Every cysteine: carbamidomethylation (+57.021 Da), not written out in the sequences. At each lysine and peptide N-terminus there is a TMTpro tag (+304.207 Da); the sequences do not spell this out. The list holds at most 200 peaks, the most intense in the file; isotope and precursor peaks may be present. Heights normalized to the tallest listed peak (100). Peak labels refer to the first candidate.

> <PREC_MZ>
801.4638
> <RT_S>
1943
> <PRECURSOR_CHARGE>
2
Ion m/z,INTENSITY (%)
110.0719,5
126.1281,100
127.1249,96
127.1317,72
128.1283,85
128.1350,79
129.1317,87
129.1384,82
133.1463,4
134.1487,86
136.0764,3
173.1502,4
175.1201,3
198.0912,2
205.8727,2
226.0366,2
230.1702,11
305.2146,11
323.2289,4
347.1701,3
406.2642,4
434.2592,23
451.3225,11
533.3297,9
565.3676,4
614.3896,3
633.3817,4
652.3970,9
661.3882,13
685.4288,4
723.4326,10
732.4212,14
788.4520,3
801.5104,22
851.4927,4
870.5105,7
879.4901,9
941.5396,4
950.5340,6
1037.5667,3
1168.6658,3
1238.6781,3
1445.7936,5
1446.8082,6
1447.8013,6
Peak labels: {"451.3225": "y1", "565.3676": "y2", "652.3970": "y3", "723.4326": "y4", "870.5105": "y5", "941.5396": "y6", "1168.6658": "y8", "434.2592": "b1", "533.3297": "b2", "661.3882": "b3", "732.4212": "b4", "879.4901": "b5", "950.5340": "b6", "1037.5667": "b7", "406.2642": "a1", "633.3817": "a3", "305.2146": "whole tag", "126.1281": "reporter", "127.1249": "reporter", "127.1317": "reporter", "128.1283": "reporter", "128.1350": "reporter", "129.1317": "reporter", "129.1384": "reporter", "133.1463": "reporter", "134.1487": "reporter"}
Shortlist:
1) EVQAFASNK (99%)
PTMs: only the fixed ones
Error: +3.8 ppm
Source protein: Rho GTPase-activating protein 5 (Arhgap5, P97393)
Location: 211-219
Order taken from the database: none

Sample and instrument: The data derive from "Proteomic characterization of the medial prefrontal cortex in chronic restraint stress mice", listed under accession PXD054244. Origin (species): Mus musculus. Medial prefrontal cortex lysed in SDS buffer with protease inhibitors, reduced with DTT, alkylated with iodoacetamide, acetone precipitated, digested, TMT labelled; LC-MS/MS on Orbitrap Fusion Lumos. Conditions of this sample: material: medial prefrontal cortex. Protease for the digest: trypsin. Data acquired on Orbitrap Fusion Lumos.